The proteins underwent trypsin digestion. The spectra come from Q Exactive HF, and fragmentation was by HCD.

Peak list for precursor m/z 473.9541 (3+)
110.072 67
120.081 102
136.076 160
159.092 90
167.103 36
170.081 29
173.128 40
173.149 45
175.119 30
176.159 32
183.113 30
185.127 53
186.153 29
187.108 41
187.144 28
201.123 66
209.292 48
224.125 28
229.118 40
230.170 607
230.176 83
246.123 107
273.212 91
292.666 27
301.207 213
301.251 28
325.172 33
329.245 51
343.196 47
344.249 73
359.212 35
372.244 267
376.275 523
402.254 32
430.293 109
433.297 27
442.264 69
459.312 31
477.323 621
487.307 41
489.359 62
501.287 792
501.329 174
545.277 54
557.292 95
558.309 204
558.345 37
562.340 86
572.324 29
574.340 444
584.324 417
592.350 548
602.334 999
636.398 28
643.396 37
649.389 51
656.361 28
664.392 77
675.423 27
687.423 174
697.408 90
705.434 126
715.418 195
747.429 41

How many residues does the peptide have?
9 amino acid residues.

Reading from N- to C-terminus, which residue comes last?
Lysine (K)

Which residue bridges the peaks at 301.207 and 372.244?
The difference is 71.037, which corresponds to alanine (A), residue mass 71.037.

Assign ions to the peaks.
201.123: int ID-CO; 229.118: int ID; 230.170: cleaved tag; 273.212: a1; 301.207: b1; 344.249: a2; 372.244: b2; 376.275: y1; 459.312: y2-H2O; 477.323: y2; 501.287: b3; 574.340: y3-H2O; 584.324: b4-H2O; 592.350: y3; 602.334: b4; 687.423: y4-H2O; 697.408: b5-H2O; 705.434: y4; 715.418: b5

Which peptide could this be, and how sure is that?
[TMT6plex]-AAETIIDTK[TMT6plex] 0.99

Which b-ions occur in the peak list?
b1, b2, b3, b4 and b5.

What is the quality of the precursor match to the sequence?
Theoretical m/z = 473.9535, thus error = +1.3 ppm.